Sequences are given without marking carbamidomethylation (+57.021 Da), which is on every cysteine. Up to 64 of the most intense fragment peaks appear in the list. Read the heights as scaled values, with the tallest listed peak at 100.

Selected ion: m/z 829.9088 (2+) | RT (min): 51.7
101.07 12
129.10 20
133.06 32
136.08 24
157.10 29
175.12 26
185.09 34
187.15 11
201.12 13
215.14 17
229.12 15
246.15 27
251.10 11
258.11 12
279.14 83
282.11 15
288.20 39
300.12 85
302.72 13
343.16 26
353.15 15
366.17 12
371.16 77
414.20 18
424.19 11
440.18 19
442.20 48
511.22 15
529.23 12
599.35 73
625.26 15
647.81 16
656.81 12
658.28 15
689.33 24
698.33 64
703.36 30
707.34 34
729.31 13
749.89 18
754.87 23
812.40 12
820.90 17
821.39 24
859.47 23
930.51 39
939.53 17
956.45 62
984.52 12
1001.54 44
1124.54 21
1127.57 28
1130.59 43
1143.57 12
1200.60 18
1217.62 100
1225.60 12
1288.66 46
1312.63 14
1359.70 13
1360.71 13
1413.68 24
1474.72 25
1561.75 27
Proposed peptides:
1. PSDAASEAARPATSTLN (prob. 99%)
Mods: none; Mass error: +7.4 ppm; Explained intensity: 73%; Backbone bonds with an ion: 15 of 16; Source protein: Eukaryotic translation initiation factor 4 gamma 1 (EIF4G1, Q04637); Residues: 1105-1121; Species: Homo sapiens; Precursor neutral mass: 1657.803 Da
Peak annotations: 133.06 -> y1, 157.10 -> a2, 185.09 -> b2, 187.15 -> int TL-CO, 215.14 -> int TL, 229.12 -> y2-NH3, 246.15 -> y2, 258.11 -> int DAA, 282.11 -> b3-H2O, 300.12 -> b3, 343.16 -> a4, 353.15 -> b4-H2O, 371.16 -> b4, 414.20 -> a5, 424.19 -> b5-H2O, 442.20 -> b5, 511.22 -> b6-H2O, 529.23 -> b6, 647.81 -> b14-H2O²⁺, 656.81 -> b14²⁺, 658.28 -> b7, 698.33 -> b15-H2O²⁺, 703.36 -> y7, 707.34 -> b15²⁺, 729.31 -> b8, 754.87 -> b16-H2O²⁺, 820.90 -> precursor-H2O²⁺, 821.39 -> precursor-NH3²⁺, 859.47 -> y8, 930.51 -> y9, 956.45 -> b10, 984.52 -> y10-NH3, 1001.54 -> y10, 1124.54 -> b12, 1130.59 -> y11, 1200.60 -> y12-NH3, 1217.62 -> y12, 1225.60 -> b13, 1288.66 -> y13, 1312.63 -> b14, 1359.70 -> y14, 1360.71 -> y14 isotope, 1413.68 -> b15, 1474.72 -> y15, 1561.75 -> y16

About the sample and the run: Species sampled: Homo sapiens. The sample: material: saliva; clinical group: healthy; fraction: 7. Fragmentation: HCD.